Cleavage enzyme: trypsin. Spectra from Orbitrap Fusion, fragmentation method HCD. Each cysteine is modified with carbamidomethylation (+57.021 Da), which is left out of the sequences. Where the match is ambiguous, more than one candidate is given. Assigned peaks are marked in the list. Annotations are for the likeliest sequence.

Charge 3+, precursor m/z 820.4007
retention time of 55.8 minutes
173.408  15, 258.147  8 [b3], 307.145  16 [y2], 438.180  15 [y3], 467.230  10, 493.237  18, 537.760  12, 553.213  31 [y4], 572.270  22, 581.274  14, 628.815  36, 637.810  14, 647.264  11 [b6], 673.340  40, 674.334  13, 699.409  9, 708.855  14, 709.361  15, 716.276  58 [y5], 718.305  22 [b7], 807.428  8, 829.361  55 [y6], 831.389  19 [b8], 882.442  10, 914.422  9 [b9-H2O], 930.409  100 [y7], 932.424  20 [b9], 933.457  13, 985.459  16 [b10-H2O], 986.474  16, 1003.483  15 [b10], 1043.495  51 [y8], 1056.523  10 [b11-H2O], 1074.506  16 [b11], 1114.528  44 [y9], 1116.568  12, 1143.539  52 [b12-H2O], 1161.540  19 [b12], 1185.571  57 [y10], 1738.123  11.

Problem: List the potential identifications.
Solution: TGVEMEALTAASIAALTIYDMCK, 99%

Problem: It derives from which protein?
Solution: Cyclic pyranopterin monophosphate synthase (moaC, A0A0D8FXC7), residues 109 to 131.

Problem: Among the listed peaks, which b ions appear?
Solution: b3, b6, b7, b8, b9, b10, b11 and b12.

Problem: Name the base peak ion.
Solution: At m/z 930.409: y7, corresponding to the last 7 residues (TIYDMCK), charge 1+.

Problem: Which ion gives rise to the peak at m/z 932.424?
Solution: The peak at m/z 932.424 is b9: the first 9 residues (TGVEMEALT), charge 1+.